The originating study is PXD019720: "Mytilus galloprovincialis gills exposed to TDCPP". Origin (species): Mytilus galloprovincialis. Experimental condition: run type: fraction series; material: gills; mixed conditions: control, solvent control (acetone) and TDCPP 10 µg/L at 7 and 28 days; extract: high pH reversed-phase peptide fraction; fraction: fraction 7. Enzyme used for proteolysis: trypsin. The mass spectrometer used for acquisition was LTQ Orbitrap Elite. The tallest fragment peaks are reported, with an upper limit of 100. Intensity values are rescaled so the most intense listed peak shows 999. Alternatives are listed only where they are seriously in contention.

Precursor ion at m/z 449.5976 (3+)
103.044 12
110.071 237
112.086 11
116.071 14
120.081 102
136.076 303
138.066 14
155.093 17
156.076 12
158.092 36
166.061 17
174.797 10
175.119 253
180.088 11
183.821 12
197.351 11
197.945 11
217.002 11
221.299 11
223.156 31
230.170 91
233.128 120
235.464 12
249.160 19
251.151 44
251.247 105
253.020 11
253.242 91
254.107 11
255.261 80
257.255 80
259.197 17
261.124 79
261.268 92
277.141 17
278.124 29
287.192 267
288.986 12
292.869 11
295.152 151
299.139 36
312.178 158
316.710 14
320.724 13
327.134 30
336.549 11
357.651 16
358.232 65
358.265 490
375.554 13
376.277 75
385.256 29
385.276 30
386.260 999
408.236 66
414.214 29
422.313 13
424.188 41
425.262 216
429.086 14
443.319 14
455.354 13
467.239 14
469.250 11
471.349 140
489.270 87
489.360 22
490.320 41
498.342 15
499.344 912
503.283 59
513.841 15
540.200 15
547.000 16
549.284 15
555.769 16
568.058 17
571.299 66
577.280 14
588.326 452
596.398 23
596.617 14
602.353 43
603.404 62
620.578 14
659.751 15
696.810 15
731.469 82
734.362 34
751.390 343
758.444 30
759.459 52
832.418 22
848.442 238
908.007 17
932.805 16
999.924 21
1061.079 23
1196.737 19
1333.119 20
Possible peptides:
1. [+229.1629]-GVIPYYLHR (confidence 0.99)
Mods: a TMT 6/10/11-plex tag on the N-terminus | Chemical formula: C62[13C]4H100N15[15N]O14 | Calculated mass: 1345.7709 Da | Protein match: Uncharacterized protein (MGAL_10B091485, A0A8B6GL80) | Taxon: Mytilus galloprovincialis | Precursor neutral mass: 1345.771 Da | Residues whose order the peaks leave open: none
Annotated peaks: 110.07 = imm. H | 112.09 = imm. R-NH3 | 136.08 = imm. Y | 158.09 = y1-NH3 | 175.12 = y1 | 223.16 = int(LH-CO) | 230.17 = tag ion | 233.13 = int(PY-CO) | 251.15 = int(LH) | 259.20 = a1 | 261.12 = int(PY) | 287.19 = b1 | 295.15 = y2-NH3 | 299.14 = int(YY-CO) | 312.18 = y2 | 327.13 = int(YY) | 358.27 = a2 | 386.26 = b2 | 408.24 = y3-NH3 | 414.21 = int(YLH) | 424.19 = int(PYY) | 425.26 = y3 | 471.35 = a3 | 499.34 = b3 | 571.30 = y4-NH3 | 577.28 = int(YYLH) | 588.33 = y4 | 596.40 = b4 | 731.47 = a5 | 734.36 = y5-NH3 | 751.39 = y5 | 759.46 = b5 | 848.44 = y6